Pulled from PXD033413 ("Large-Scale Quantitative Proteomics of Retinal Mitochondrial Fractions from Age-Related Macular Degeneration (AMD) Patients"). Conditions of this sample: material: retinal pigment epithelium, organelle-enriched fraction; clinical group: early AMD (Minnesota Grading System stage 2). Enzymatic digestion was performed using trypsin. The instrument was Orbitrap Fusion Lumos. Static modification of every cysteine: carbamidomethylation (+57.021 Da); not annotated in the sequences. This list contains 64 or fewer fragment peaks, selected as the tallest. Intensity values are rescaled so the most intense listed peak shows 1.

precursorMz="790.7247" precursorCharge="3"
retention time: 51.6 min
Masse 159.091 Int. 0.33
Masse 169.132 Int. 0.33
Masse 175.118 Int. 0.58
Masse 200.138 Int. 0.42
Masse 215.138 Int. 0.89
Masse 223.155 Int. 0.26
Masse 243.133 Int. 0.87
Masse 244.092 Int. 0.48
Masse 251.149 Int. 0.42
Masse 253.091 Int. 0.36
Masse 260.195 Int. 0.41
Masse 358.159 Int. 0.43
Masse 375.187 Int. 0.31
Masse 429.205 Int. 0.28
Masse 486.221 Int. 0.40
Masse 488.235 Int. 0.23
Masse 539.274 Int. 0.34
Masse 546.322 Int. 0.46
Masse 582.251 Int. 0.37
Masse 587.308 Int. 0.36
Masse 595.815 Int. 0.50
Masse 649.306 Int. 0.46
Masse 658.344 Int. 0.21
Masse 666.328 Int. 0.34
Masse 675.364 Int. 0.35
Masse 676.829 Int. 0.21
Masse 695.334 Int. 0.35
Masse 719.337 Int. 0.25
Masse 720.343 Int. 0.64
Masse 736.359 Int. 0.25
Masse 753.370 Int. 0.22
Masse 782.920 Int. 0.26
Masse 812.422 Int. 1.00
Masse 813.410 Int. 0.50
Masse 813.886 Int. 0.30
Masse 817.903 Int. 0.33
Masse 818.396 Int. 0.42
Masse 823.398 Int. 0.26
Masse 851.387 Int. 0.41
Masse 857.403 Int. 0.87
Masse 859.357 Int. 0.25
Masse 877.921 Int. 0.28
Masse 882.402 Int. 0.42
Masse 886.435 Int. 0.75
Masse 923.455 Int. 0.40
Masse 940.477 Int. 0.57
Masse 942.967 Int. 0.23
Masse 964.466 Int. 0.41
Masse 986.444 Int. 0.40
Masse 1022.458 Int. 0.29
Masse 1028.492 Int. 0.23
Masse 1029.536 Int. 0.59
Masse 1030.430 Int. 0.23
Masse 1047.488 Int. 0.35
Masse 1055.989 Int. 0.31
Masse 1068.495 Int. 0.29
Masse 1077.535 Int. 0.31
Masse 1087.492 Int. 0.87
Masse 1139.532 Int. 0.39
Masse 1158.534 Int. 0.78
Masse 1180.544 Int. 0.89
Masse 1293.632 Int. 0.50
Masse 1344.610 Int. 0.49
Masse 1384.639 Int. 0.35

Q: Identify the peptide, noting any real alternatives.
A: LEDQLHDLTDLHQHETANLK
Confidence in the match: 99%

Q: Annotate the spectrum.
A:
a2: 215.138
int(LH-CO): 223.155
b2: 243.133
int(DQ): 244.092
int(LH): 251.149
int(HD): 253.091
y2: 260.195
b3: 358.159
b4: 486.221
y9²⁺: 539.274
y5: 546.322
y10²⁺: 595.815
y6-NH3: 658.344
y6: 675.364
y12-NH3²⁺: 695.334
b6-NH3: 719.337
b6: 736.359
y7: 812.422
y14²⁺: 817.903
b7: 851.387
y15-NH3²⁺: 877.921
y15²⁺: 886.435
y8-NH3: 923.455
y8: 940.477
b8: 964.466
b18²⁺: 1055.989
y9: 1077.535
b10: 1180.544
b11: 1293.632
Probable second peptide in the scan: AKLDNLDEEWATEHACQVSR [z=3] - y1 175.118, b2 200.138, y5 649.306, y6 720.343, y7 857.403, y8 986.444, b9 1028.492, y9 1087.492, y10 1158.534, y11 1344.610